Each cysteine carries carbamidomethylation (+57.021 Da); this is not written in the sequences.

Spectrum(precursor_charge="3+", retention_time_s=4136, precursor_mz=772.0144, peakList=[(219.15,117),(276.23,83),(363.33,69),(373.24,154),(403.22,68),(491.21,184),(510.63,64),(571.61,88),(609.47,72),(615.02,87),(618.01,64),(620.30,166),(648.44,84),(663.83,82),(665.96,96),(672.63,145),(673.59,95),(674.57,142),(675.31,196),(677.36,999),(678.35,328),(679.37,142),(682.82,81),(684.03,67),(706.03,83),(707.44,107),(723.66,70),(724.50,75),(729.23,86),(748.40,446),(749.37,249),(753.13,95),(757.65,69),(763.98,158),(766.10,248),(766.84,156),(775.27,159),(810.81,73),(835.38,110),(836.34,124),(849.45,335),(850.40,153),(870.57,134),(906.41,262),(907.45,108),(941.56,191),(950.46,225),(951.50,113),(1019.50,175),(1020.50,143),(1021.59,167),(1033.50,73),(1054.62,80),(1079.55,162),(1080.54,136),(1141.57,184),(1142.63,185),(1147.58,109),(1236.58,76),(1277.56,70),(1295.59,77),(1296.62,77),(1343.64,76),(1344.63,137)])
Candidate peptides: {"FAAEETGEALSEETTAGEQSTR": "confident, 99%"}
PTMs: none
Molecular formula: C94H148N26O42
Calculated mass: 2313.0244 Da
Share of listed intensity explained: 57%
Backbone bonds with an ion: 13 of 21
Protein: Guanine nucleotide-binding protein-like 3 (GNL3, Q9BVP2)
Residues: 507-528
Organism: Homo sapiens
Specificity: one end was not made by the enzyme
Residues whose order the peaks leave open: F1-A2, A3-E8, S11-E12, T21-R22
Annotated peaks:
y_2 276.23
y_3 363.33
y_4 491.21
y_5 620.30
y_6 677.36
y_7 748.40
y_8 849.45
y_9 950.46
y_10 1079.55
y_12 1295.59
y_12^2+ 648.44
b_2 219.15
b_8 835.38
b_9 906.41
b_10 1019.50
b_13^2+ 682.82
y_12-H2O 1277.56
b_12-H2O^2+ 609.47
b_14-H2O^2+ 724.50
precursor-H2O^3+ 766.10
y_6 iso1 678.35
y_7 iso1 749.37
y_8 iso1 850.40
b_9 iso1 907.45
y_9 iso1 951.50
b_10 iso1 1020.50
y_10 iso1 1080.54
y_12 iso1 1296.62

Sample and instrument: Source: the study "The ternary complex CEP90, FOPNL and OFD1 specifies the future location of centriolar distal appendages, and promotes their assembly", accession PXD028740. The sample was sourced from Homo sapiens. Sample conditions: strain: HEK293 Flp-In T-REx; material: centrosome-nucleus complexes; extract: streptavidin pull-down (BioID). Peptides were produced with trypsin as the protease. Measured on Orbitrap Fusion (CID). The fragment scans are low resolution (about ±0.5 m/z).